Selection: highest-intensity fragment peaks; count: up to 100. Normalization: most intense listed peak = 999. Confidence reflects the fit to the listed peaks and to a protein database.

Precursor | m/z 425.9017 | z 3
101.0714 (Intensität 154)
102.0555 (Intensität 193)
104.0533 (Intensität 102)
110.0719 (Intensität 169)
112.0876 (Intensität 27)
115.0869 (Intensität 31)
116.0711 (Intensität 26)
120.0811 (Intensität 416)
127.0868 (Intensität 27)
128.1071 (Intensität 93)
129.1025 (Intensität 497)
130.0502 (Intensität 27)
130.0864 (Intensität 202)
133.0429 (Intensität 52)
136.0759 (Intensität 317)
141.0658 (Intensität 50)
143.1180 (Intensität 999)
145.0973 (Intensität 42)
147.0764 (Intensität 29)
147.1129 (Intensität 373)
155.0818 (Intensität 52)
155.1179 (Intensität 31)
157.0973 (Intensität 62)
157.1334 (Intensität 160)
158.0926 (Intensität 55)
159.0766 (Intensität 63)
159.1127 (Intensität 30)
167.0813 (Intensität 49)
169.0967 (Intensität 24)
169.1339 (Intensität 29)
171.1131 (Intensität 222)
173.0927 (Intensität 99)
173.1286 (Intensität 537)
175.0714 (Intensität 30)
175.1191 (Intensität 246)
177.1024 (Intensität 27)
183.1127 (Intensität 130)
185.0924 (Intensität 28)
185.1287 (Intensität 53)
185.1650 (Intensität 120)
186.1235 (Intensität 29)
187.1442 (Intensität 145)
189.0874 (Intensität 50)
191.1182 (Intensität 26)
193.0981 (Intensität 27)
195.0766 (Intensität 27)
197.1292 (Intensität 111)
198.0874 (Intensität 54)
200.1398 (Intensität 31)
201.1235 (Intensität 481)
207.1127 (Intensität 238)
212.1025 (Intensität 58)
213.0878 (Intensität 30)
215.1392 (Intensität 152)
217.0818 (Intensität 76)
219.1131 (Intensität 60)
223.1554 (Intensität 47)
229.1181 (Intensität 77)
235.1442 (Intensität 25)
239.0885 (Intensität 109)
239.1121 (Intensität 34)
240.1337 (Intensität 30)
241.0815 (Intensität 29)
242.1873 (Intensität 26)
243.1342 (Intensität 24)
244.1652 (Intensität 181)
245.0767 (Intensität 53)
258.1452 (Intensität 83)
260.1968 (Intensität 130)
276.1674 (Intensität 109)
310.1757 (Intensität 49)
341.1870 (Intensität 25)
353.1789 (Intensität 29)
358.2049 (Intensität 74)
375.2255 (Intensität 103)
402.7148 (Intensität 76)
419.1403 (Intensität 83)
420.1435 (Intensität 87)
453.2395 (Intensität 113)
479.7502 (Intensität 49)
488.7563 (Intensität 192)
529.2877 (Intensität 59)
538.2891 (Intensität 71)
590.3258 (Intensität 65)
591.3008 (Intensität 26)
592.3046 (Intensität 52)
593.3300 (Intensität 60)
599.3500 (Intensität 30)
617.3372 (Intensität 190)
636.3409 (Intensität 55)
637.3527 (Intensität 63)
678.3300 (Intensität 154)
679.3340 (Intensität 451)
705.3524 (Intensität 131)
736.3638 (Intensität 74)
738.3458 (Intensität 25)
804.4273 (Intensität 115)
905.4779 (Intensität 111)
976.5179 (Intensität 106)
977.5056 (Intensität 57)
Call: VTVATVDKE(cam)TR [0.60]; or VTVATVDK(cam)ETR [0.10]
Positional isomers that this scan does not fully resolve.
Observed mass: 1274.683 Da
Peak annotations (first sequence): 175.1191 -> y1; 276.1674 -> y2; 590.3258 -> y4; 705.3524 -> y5; 353.1789 -> y5(2+); 804.4273 -> y6; 402.7148 -> y6(2+); 905.4779 -> y7; 453.2395 -> y7(2+); 976.5179 -> y8; 488.7563 -> y8(2+); 538.2891 -> y9(2+); 201.1235 -> b2; 158.0926 -> y1-17; 479.7502 -> y8-18(2+); 529.2877 -> y9-18(2+); 183.1127 -> b2-18; 173.1286 -> a2; 112.0876 -> imm. R-17

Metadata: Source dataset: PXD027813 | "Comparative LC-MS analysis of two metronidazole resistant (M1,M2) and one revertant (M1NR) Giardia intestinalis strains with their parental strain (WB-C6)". The sample originates from Giardia lamblia ATCC 50803. Trophozoites grown to 80% confluence in TYI-S-33, PBS-washed pellets lysed in octyl glucopyranoside/6 M urea, reduced, alkylated, on-filter trypsin digest; label-free 150 min C18 reversed-phase gradient on Q Exactive Plus Orbitrap. The digest was prepared with trypsin. How were the spectra acquired? On Q Exactive Plus, using HCD.